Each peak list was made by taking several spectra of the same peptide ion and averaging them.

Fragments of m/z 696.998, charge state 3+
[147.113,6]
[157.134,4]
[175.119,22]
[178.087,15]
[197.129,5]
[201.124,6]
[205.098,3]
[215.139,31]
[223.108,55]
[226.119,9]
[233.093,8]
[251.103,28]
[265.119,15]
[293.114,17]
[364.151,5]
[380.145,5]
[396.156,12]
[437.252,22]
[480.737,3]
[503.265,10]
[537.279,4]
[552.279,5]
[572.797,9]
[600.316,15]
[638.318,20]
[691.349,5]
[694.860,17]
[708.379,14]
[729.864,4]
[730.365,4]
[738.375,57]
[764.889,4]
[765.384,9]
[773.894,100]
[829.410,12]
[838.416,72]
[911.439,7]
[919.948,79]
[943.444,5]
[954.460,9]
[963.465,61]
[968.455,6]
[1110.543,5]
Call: YSYEASLMALHDRDVYR 99%
Calculated monoisotopic mass: 2087.9735 Da; Share of listed intensity explained: 86%; Bonds covered: 14 of 16; Protein: PFL-like enzyme TdcE (tdcE, P42632); Position in protein: 509-525; Protein's organism: Escherichia coli
Matched peaks:
* 175.12 = y1
* 201.12 = internal SL
* 223.11 = a2
* 233.09 = b2-H2O
* 251.10 = b2
* 265.12 = internal YE-CO
* 293.11 = internal YE
* 364.15 = internal YEA
* 380.15 = internal SYE
* 396.16 = b3-H2O
* 437.25 = y3
* 480.74 = y7^2
* 537.28 = y8^2
* 552.28 = y4
* 572.80 = y9^2
* 638.32 = y10^2
* 694.86 = y11^2
* 708.38 = y5
* 729.86 = y12-NH3^2
* 730.37 = y12-NH3^2 isotope
* 738.38 = y12^2
* 764.89 = y13-H2O^2
* 765.38 = y13-NH3^2
* 773.89 = y13^2
* 829.41 = y14-H2O^2
* 838.42 = y14^2
* 911.44 = y15-NH3^2
* 919.95 = y15^2
* 943.44 = y7-NH3
* 954.46 = y16-H2O^2
* 963.47 = y16^2

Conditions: Material from Escherichia coli was analysed. The data were collected using HCD fragmentation.